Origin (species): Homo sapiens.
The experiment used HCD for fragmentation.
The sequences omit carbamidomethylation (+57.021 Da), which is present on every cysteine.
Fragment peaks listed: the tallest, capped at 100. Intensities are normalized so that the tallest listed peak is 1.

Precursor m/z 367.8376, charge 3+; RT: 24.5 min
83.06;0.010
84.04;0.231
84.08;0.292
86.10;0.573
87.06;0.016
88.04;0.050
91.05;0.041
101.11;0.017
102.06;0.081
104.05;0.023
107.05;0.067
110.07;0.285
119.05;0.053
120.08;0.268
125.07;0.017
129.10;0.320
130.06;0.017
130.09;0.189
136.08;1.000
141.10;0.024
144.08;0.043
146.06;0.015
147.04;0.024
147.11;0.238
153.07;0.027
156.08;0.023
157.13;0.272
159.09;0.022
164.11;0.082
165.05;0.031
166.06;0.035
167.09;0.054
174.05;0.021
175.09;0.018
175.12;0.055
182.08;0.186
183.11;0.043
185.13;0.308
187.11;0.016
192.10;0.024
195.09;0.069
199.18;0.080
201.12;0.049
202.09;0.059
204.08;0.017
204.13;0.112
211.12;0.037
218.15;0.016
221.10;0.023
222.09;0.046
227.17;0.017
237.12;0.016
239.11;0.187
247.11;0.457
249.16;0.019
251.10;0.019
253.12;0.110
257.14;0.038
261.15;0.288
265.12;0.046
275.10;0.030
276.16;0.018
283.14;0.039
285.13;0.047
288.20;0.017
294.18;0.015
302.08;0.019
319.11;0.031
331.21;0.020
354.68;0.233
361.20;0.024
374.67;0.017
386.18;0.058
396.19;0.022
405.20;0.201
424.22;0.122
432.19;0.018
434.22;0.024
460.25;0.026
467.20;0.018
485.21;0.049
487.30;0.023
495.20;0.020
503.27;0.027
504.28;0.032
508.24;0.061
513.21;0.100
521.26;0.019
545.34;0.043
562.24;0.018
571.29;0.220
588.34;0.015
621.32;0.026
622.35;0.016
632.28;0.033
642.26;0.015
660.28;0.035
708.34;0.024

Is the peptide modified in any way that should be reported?
None to report.

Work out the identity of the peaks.
imm(Y) at 136.08, y1-18 at 129.10, imm(K-17) at 84.08, y3 at 261.15, imm(H) at 110.07, imm(F) at 120.08, y1 at 147.11, y6^2+ at 354.68, imm(E-18) at 84.04, y5 at 571.29, y7^2+ at 405.20, y1-17 at 130.09, internal-TH at 239.11, y4 at 424.22, y2 at 204.13, b4-18 at 513.21, a1 at 102.06, internal-THF at 386.18, internal-HF at 285.13, a2 at 265.12, internal-HF-28 at 257.14, internal-TH-28 at 211.12, b5-18 at 660.28, b2-18 at 275.10, y6 at 708.34, internal-TH-18 at 221.10, y7-18^2+ at 396.19, imm(K) at 101.11, y2-17 at 187.11

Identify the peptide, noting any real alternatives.
EYTHFYGGK - 0.99

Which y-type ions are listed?
y1, y2, y3, y4, y5, y6 and y7.

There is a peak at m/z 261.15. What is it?
The ion observed at m/z 261.15 is y3. It represents the last 3 residues (GGK), charge 1+.

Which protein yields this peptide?
RING-type E3 ubiquitin-protein ligase PPIL2 (PPIL2, Q13356), residues 17 to 25.